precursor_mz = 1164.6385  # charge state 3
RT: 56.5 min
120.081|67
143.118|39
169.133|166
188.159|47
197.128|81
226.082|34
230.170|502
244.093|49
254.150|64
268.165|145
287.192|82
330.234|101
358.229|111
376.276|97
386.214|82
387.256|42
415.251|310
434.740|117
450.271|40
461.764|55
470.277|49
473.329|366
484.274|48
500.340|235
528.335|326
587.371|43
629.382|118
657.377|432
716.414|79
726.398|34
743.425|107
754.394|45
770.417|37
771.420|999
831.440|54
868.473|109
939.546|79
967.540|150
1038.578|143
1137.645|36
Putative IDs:
* [TMT6plex]-GAGLENPVAVTIFFGANDSTLK[TMT6plex]DENPK[TMT6plex], 0.99
Molecular formula: C148[13C]12H254N35[15N]3O48
Mass error: +0.6 ppm
Explained intensity: 89%
Backbone bonds with an ion: 15 of 26
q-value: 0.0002
From protein: Isoamyl acetate-hydrolyzing esterase 1 homolog (Iah1, Q711G3)
Residues: 73-99
Taxon: Rattus norvegicus
Order not fixed by the main ion series: T11-K22
Identified fragments:
mz,ion
120.081,imm(F)
169.133,internal PV-CO
197.128,internal PV
226.082,internal EN-H2O
230.170,whole tag
244.093,internal EN
268.165,internal PVA
287.192,b1
330.234,a2
358.229,b2
376.276,y1
387.256,a3
415.251,b3
473.329,y2
500.340,a4
528.335,b4
587.371,y3
629.382,a5
657.377,b5
716.414,y4
743.425,a6
754.394,b6-NH3
771.420,b6
831.440,y5
868.473,b7
939.546,a8
967.540,b8
1038.578,b9
1137.645,b10

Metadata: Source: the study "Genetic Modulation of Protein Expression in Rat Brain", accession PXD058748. Sample organism: Rattus norvegicus. Sample details: material: whole brain. Peptides were generated by digestion with trypsin. Spectra were acquired by HCD fragmentation; the instrument was Orbitrap Fusion.